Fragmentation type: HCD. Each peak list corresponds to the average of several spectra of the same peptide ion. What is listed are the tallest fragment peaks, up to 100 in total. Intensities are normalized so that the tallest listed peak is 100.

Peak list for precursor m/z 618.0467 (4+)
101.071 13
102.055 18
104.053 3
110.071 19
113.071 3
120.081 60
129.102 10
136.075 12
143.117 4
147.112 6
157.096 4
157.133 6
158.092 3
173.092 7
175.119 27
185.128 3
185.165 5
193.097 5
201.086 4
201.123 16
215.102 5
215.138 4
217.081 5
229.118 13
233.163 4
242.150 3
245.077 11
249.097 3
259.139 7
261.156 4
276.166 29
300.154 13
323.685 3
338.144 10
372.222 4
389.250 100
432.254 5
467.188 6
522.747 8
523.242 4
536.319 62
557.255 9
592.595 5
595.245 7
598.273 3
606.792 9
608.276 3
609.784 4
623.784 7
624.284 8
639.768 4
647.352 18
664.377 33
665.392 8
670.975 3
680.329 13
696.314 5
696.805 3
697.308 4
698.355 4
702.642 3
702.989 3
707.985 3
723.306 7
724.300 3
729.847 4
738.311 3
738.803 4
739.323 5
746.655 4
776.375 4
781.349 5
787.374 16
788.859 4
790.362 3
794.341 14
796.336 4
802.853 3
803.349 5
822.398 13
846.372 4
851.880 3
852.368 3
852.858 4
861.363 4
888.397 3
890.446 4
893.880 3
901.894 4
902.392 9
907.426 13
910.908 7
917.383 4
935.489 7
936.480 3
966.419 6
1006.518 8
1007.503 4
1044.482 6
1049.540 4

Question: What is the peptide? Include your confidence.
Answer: AEHEQQAIHCVLVDECQFLTR (99%)

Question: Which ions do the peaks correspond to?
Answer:
389.250  y3+
536.319  y4+
120.081  immonium F
664.377  y5+
276.166  y2+
175.119  y1+
110.071  immonium H
102.055  immonium E
647.352  y5-NH3+
787.374  b14++
794.341  b7+
101.071  immonium Q
680.329  b12++
907.426  b8+
245.077  int(DE)
338.144  b3+
665.392  y5+ isotope
624.284  b11++ isotope
522.747  b9++
623.784  b11++
259.139  y2-NH3+
723.306  b6+
595.245  b5+
173.092  a2+
1044.482  b9+
157.133  int(AI-CO)
467.188  b4+
215.102  int(VD)
217.081  int(DE-CO)
201.086  b2+
523.242  b9++ isotope
261.156  int(FL)
215.138  int(LT)
372.222  y3-NH3+
233.163  int(FL-CO)
724.300  b6+ isotope
185.128  int(AI)
323.685  y5-H2O++
158.092  y1-NH3+

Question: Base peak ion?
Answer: m/z 389.250, ion y3+, the last 3 residues (LTR), charge 1+.